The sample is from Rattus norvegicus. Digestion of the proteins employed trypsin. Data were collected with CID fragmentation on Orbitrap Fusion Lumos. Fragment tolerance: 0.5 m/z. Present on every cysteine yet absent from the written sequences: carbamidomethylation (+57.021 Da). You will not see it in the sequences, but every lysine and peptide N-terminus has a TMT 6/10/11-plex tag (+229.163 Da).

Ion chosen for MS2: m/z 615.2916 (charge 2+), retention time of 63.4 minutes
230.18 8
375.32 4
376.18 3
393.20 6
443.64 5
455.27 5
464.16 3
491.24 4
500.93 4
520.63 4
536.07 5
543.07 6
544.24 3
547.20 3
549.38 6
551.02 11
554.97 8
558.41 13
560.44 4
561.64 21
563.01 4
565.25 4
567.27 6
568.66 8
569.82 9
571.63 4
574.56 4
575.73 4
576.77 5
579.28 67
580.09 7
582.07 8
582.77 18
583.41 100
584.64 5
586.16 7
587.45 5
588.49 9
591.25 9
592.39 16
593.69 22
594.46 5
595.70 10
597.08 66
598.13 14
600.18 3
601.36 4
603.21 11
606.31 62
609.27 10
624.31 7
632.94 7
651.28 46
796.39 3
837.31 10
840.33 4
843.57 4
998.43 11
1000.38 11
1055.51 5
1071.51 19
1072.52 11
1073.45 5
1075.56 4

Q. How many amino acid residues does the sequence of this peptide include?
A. Residue count: 9.

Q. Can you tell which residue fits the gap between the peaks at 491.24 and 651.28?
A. A difference of 160.04 is observed; it matches cysteine (C) with carbamidomethylation, residue mass 160.03.

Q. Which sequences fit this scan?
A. YADCTSAGR (confidence 0.98)

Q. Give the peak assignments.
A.
b3	579.28
precursor-H2O 2+	606.31
y6	651.28
b7	998.43
y8	837.31
b3 isotope	580.09
b1	393.20
b8	1055.51
b5	840.33
y5	491.24
b2	464.16

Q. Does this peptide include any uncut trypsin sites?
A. Zero.

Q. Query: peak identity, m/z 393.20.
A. m/z 393.20 is identified as b1, representing the first residue (Y), charge 1+.

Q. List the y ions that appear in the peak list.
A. y5, y6 and y8.

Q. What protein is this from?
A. Macrophage mannose receptor 1 (Mrc1, D3ZD31), residues 186 to 194.